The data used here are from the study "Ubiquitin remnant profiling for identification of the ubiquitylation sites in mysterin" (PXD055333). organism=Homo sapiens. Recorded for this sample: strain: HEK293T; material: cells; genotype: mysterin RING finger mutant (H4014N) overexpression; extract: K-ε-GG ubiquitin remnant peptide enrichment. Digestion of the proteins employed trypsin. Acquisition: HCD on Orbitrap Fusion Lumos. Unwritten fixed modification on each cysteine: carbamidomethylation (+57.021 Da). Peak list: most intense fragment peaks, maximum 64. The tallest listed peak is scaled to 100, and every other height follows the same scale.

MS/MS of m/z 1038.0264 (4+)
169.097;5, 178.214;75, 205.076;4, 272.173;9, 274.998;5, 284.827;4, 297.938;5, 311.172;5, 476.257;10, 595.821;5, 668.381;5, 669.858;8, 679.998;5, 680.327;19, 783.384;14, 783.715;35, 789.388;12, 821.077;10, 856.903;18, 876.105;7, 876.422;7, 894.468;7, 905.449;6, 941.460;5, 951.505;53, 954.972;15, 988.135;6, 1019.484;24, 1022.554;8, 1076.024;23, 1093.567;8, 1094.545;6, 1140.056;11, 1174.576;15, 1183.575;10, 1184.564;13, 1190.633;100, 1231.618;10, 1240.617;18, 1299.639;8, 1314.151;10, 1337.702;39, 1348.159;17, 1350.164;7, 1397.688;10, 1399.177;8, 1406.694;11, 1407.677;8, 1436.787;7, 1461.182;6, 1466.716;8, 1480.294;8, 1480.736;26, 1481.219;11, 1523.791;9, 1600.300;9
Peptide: VFEK(gg)HDQDRDGALSPVELQSLFSVFPAAPWGPELPR
How sure: 90%
Mass error: +0.2 ppm; Precursor neutral mass: 4148.076 Da; Order not shown by the fragments: V1-S14, P15-V16, L21-F22, P29-W30, G31-L34, P35-R36
Annotation: 169.097 (int PA); 272.173 (y2); 476.257 (y8^2+); 595.821 (y11^2+); 668.381 (y6); 679.998 (b17^3+); 789.388 (b20^3+); 856.903 (b14^2+); 876.105 (b22^3+); 951.505 (y8); 954.972 (b16^2+); 1019.484 (b17^2+); 1022.554 (y9); 1076.024 (b18^2+); 1093.567 (y10); 1140.056 (b19^2+); 1174.576 (b20-18^2+); 1183.575 (b20^2+); 1190.633 (y11); 1231.618 (b21-17^2+); 1337.702 (y12); 1348.159 (b23-18^2+); 1397.688 (b24-18^2+); 1406.694 (b24^2+); 1436.787 (y13); 1523.791 (y14)